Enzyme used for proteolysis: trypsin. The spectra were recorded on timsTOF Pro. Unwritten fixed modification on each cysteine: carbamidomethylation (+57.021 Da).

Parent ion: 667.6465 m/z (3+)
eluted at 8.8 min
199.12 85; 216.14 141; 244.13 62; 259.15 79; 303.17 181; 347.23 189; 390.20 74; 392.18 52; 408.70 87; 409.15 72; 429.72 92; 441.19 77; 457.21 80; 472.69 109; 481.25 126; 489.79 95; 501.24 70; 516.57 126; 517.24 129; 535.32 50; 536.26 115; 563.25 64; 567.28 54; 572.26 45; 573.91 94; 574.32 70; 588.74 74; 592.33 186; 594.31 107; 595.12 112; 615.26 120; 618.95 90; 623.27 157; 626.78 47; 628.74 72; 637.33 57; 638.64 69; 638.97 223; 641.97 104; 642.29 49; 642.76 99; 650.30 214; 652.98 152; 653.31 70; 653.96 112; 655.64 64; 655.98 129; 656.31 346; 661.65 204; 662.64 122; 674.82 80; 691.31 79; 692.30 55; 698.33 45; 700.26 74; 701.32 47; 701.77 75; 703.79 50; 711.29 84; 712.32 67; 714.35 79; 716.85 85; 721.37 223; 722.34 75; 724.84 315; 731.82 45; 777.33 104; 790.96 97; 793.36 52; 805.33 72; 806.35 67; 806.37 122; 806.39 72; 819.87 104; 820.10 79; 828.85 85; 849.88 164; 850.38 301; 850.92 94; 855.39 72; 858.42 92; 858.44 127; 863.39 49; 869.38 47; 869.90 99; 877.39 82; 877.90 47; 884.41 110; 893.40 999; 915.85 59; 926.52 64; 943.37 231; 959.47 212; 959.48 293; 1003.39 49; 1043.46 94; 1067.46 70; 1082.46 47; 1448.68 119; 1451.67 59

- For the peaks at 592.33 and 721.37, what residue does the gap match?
  A gap of 129.04 fits glutamate (E), residue mass 129.04.

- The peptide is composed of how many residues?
  Residues: 18.

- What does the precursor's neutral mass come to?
  The expression (m/z − 1.00728) × 3 evaluates to 1999.918 Da.

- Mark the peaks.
  347.23 = y3 +VTK, 535.32 = y5 +ST, 592.33 = y6 +G, 721.37 = y7 +E, 858.44 = y8 +H, 429.72 = y8^2, 959.48 = y9 +T, 1448.68 = y13, 724.84 = y13^2, 806.37 = y14^2 +Y, 849.88 = y15^2 +S, 893.40 = y16^2 +S, 638.64 = y17^3 +K, 216.14 = b2 +SK, 303.17 = b3 +S, 390.20 = b4 +S, 943.37 = b8, 572.26 = b10^2 +VT, 777.33 = b14^2, 877.39 = b16^2 +TV, 259.15 = y5-18^2, 574.32 = y6-18, 563.25 = b10-18^2, 661.65 = precursor-18^3, 850.38 = y15^2 iso1

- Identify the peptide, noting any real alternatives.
  SKSSYTCEVTHEGSTVTK
How sure: 99%